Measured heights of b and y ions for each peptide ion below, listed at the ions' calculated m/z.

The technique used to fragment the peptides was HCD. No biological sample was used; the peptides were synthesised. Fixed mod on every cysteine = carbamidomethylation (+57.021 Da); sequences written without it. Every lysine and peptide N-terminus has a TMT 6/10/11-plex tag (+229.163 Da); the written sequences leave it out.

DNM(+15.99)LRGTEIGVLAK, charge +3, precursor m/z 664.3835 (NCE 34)
pk 345.197 50 [b1]
pk 376.276 75 [y1]
pk 447.313 100 [y2]
pk 560.397 100 [y3]
pk 581.790 25 [b8^2]
pk 716.487 75 [y5]
pk 829.571 25 [y6]

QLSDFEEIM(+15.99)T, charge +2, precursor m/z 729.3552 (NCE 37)
pk 120.066 1 [y1]
pk 267.101 60 [y2]
pk 358.229 37 [b1]
pk 380.185 6 [y3]
pk 471.313 28 [b2]
pk 558.345 17 [b3]
pk 673.372 100 [b4]
pk 820.440 42 [b5]
pk 949.483 63 [b6]
pk 1078.525 95 [b7]
pk 1191.609 7 [b8]

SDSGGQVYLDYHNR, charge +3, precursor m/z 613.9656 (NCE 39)
pk 175.119 32 [y1]
pk 213.614 6 [y3^2]
pk 289.162 13 [y2]
pk 295.146 6 [y4^2]
pk 317.202 5 [b1]
pk 352.659 3 [y5^2]
pk 409.201 16 [y6^2]
pk 426.221 15 [y3]
pk 432.229 18 [b2]
pk 519.261 15 [b3]
pk 576.283 41 [b4]
pk 589.284 64 [y4]
pk 633.304 47 [b5]
pk 704.311 42 [y5]
pk 761.363 100 [b6]
pk 817.395 33 [y6]
pk 860.431 28 [b7]
pk 980.458 32 [y7]
pk 1023.494 4 [b8]
pk 1079.527 5 [y8]

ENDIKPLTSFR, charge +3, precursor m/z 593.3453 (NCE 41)
pk 175.119 55 [y1]
pk 322.187 7 [y2]
pk 359.213 20 [b1]
pk 409.219 7 [y3]
pk 473.256 13 [b2]
pk 510.267 9 [y4]
pk 529.816 66 [b5^2]
pk 539.335 10 [y7^2]
pk 578.342 5 [b6^2]
pk 588.283 100 [b3]
pk 595.877 44 [y8^2]
pk 623.351 5 [y5]
pk 634.884 14 [b7^2]
pk 653.390 4 [y9^2]
pk 685.408 7 [b8^2]
pk 701.367 21 [b4]
pk 710.411 9 [y10^2]
pk 720.404 55 [y6]
pk 728.924 4 [b9^2]
pk 802.458 15 [b10^2]
pk 1077.662 4 [y7]

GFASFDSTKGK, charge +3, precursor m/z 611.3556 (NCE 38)
pk 287.192 13 [b1]
pk 376.276 10 [y1]
pk 395.781 6 [y3^2]
pk 433.297 19 [y2]
pk 434.260 14 [b2]
pk 446.305 7 [y4^2]
pk 489.821 100 [y5^2]
pk 505.297 12 [b3]
pk 547.335 6 [y6^2]
pk 592.329 11 [b4]
pk 620.869 8 [y7^2]
pk 664.385 13 [y8^2]
pk 699.903 14 [y9^2]
pk 700.385 12 [b9^2]
pk 728.895 6 [b10^2]
pk 739.398 4 [b5]
pk 773.438 6 [y10^2]
pk 790.555 4 [y3]
pk 854.425 41 [b6]
pk 891.603 2 [y4]
pk 941.457 3 [b7]
pk 978.635 3 [y5]
pk 1042.504 3 [b8]
pk 1093.662 2 [y6]
pk 1240.730 3 [y7]
pk 1327.762 2 [y8]

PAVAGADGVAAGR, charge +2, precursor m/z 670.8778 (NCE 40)
pk 175.119 37 [y1]
pk 232.140 6 [y2]
pk 303.178 5 [y3]
pk 327.223 2 [b1]
pk 374.215 6 [y4]
pk 398.260 38 [b2]
pk 473.283 2 [y5]
pk 497.328 25 [b3]
pk 530.305 100 [y6]
pk 568.366 15 [b4]
pk 625.387 11 [b5]
pk 645.331 4 [y7]
pk 696.424 6 [b6]
pk 716.369 2 [y8]
pk 773.390 11 [y9]
pk 811.451 20 [b7]
pk 844.427 19 [y10]
pk 868.473 29 [b8]
pk 943.496 10 [y11]
pk 967.541 7 [b9]
pk 1014.533 7 [y12]
pk 1038.578 4 [b10]
pk 1109.615 1 [b11]

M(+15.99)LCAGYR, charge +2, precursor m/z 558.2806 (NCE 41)
pk 175.119 100 [y1]
pk 338.182 2 [y2]
pk 377.206 10 [b1]
pk 395.204 12 [y3]
pk 466.241 32 [y4]
pk 490.290 7 [b2]
pk 626.271 27 [y5]
pk 650.320 7 [b3]
pk 721.357 3 [b4]
pk 739.356 51 [y6]
pk 778.379 10 [b5]

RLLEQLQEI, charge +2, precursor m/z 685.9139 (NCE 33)
pk 132.102 6 [y1]
pk 261.145 3 [y2]
pk 371.245 8 [b4^2]
pk 386.271 4 [b1]
pk 389.203 5 [y3]
pk 435.274 20 [b5^2]
pk 491.816 20 [b6^2]
pk 499.355 2 [b2]
pk 502.287 1 [y4]
pk 555.845 82 [b7^2]
pk 612.439 3 [b3]
pk 620.367 100 [b8^2]
pk 741.482 9 [b4]
pk 869.541 8 [b5]
pk 982.625 11 [b6]
pk 1110.683 9 [b7]
pk 1239.726 2 [b8]

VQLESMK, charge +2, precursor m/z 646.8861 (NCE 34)
pk 329.239 100 [b1]
pk 376.276 49 [y1]
pk 457.297 66 [b2]
pk 507.316 24 [y2]
pk 570.381 28 [b3]
pk 594.348 61 [y3]
pk 699.424 52 [b4]
pk 723.391 54 [y4]
pk 786.456 21 [b5]
pk 836.475 44 [y5]
pk 917.496 12 [b6]
pk 964.534 66 [y6]

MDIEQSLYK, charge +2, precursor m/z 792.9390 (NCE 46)
pk 361.211 17 [b1]
pk 376.276 17 [y1]
pk 476.238 100 [b2]
pk 539.339 11 [y2]
pk 589.322 13 [b3]
pk 652.423 3 [y3]
pk 718.364 20 [b4]
pk 739.455 3 [y4]
pk 846.423 9 [b5]
pk 933.455 4 [b6]

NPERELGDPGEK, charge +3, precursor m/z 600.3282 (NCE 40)
pk 330.200 7 [y4^2]
pk 344.213 26 [b1]
pk 363.708 7 [b4^2]
pk 376.276 18 [y1]
pk 428.230 7 [b5^2]
pk 441.266 2 [b2]
pk 484.772 2 [b6^2]
pk 505.318 4 [y2]
pk 513.282 4 [b7^2]
pk 562.340 15 [y3]
pk 570.308 13 [b3]
pk 570.796 100 [b8^2]
pk 615.338 2 [y9^2]
pk 647.833 1 [b10^2]
pk 659.393 92 [y4]
pk 712.354 2 [b11^2]
pk 726.410 2 [b4]
pk 728.386 6 [y11^2]
pk 774.419 2 [y5]
pk 831.441 3 [y6]
pk 944.525 2 [y7]
pk 1025.558 1 [b7]
pk 1073.568 1 [y8]
pk 1140.585 13 [b8]